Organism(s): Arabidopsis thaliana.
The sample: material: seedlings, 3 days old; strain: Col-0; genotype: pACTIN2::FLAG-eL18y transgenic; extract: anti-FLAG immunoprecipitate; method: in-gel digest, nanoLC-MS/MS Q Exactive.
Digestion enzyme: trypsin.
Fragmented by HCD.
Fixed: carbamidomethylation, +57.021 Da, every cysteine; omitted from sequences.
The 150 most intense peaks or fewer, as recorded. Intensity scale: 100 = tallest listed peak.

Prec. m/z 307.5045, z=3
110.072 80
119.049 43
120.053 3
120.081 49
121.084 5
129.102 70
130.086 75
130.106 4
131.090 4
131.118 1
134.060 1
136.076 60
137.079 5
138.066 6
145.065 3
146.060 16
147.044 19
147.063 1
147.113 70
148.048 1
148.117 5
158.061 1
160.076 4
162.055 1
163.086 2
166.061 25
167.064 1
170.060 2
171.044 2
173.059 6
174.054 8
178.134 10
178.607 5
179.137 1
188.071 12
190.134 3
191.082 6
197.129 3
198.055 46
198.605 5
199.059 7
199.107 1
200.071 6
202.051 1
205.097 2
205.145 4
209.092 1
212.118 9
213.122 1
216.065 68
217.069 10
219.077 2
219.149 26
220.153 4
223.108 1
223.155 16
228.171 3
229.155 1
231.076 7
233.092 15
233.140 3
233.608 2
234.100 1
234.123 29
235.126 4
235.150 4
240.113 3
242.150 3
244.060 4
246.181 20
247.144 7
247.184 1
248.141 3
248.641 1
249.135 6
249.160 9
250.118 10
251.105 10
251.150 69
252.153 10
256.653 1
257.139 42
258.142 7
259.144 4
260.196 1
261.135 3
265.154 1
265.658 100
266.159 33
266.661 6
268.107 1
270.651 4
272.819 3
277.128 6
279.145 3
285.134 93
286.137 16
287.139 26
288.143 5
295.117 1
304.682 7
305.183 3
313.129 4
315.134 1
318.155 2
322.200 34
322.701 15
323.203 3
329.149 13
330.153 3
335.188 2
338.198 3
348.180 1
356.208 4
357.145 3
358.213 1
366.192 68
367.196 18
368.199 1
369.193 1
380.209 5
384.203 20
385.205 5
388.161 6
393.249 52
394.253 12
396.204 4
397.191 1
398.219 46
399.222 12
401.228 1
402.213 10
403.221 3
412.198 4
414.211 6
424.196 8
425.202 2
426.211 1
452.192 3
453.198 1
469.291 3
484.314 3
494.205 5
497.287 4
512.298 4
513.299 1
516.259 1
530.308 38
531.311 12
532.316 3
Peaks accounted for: Imm-H (110.072) | Imm-F (120.081) | Imm-F 13C (121.084) | y1-H2O (129.102) | y1-NH3 (130.086) | y1-H2O 13C (130.106) | y1-NH3 13C (131.090) | Imm-Y (136.076) | Imm-Y 13C (137.079) | y1 (147.113) | y1 13C (148.117) | y3(2+) (197.129) | y2-H2O (228.171) | y2-NH3 (229.155) | y2 (246.181) | y2 13C (247.184) | a2 (250.118) | y4(2+) (265.658) | y4(2+) 13C (266.159) | y4(2+) 13C2 (266.661) | y5(2+) (322.200) | y5(2+) 13C (322.701) | y5(2+) 13C2 (323.203) | int HFV (384.203) | int HFV 13C (385.205) | y3 (393.249) | y3 13C (394.253) | int LHF (398.219) | int LHF 13C (399.222) | int YLH (414.211) | int LHFV (497.287) | y4-H2O (512.298) | y4-H2O 13C (513.299) | y4 (530.308) | y4 13C (531.311) | y4 13C2 (532.316)
Matches:
  NYLHFVK, confident
Mods: none
Formula: C45H65N11O10
Precursor mass error: +0.1 ppm
Matched intensity: 47%
Backbone bonds with an ion: 5 of 6
Precursor neutral mass: 919.492 Da